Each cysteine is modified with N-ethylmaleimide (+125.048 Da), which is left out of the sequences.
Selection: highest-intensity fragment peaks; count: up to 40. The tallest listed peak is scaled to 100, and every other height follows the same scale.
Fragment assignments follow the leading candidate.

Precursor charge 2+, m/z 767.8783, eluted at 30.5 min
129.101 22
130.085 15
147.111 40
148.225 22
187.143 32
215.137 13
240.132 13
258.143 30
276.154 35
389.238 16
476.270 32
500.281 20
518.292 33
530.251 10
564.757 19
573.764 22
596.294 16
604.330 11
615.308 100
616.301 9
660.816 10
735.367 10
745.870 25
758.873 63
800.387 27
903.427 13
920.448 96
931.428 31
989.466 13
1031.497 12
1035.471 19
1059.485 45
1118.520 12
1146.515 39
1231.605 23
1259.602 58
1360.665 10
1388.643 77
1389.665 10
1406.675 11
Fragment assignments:
147.11,y(1)
276.15,y(2)
389.24,y(3)
476.27,y(4)
604.33,y(5)
735.37,y(6)
920.45,y(8)
1035.47,y(9)
596.29,y(10)^2+
660.82,y(11)^2+
215.14,b(2)
500.28,b(4)
615.31,b(5)
800.39,b(7)
931.43,b(8)
1059.49,b(9)
530.25,b(9)^2+
1146.52,b(10)
573.76,b(10)^2+
1259.60,b(11)
1388.64,b(12)
129.10,y(1)-18
130.09,y(1)-17
258.14,y(2)-18
903.43,y(8)-17
564.76,b(10)-18^2+
187.14,a(2)
1031.50,a(9)
1118.52,a(10)
1231.61,a(11)
758.87,parent-18^2+
Candidates, best first:
* TIERDGQMQSLEK (almost certain)
Calculated monoisotopic mass: 1533.7457 Da
Cleavage: one end was not made by the enzyme
Order not fixed by the main ion series: T1-I2, G6-Q7

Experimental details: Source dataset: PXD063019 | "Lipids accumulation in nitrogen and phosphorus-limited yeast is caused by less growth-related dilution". The study's record names Yarrowia lipolytica and Rhodotorula toruloides. Experimental condition: strain: IFO0880; material: cells; method: label-free data-dependent acquisition, Orbitrap Fusion Lumos. enzyme=trypsin. These are HCD spectra.